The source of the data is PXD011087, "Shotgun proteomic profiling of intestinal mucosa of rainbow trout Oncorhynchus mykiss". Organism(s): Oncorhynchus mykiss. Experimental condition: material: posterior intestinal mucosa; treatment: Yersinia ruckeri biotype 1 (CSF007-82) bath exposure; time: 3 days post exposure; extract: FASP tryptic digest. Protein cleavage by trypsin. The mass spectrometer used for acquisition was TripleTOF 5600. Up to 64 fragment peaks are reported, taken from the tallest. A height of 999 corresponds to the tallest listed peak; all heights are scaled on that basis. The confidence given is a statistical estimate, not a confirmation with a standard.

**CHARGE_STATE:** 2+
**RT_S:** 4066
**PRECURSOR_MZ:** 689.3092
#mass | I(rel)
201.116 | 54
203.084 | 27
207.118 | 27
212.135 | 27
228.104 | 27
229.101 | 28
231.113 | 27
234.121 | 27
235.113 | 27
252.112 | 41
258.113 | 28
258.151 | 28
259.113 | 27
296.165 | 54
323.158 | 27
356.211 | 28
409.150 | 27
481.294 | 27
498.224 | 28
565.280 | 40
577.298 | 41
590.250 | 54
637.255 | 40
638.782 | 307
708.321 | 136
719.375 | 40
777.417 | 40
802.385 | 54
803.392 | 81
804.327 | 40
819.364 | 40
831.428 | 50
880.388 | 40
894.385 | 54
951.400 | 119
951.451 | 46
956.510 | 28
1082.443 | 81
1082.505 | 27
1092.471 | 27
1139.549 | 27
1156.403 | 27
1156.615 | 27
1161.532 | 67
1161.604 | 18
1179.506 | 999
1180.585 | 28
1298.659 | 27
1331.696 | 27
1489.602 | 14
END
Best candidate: TPPMGWMSWER
How sure: 99%
Other candidates: none
Modified residues: none; Chemical formula: C62H88N16O16S2; Calculated monoisotopic mass: 1376.6006 Da; Mass error: +2.4 ppm; Explained intensity: 57%; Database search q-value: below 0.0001; Organism: Oncorhynchus mykiss
Labelled peaks: 229.101 (int(PM)) | 296.165 (b3) | 590.250 (y9²⁺) | 638.782 (y10²⁺) | 708.321 (y5) | 894.385 (y6) | 951.400 (y7) | 1082.443 (y8) | 1179.506 (y9)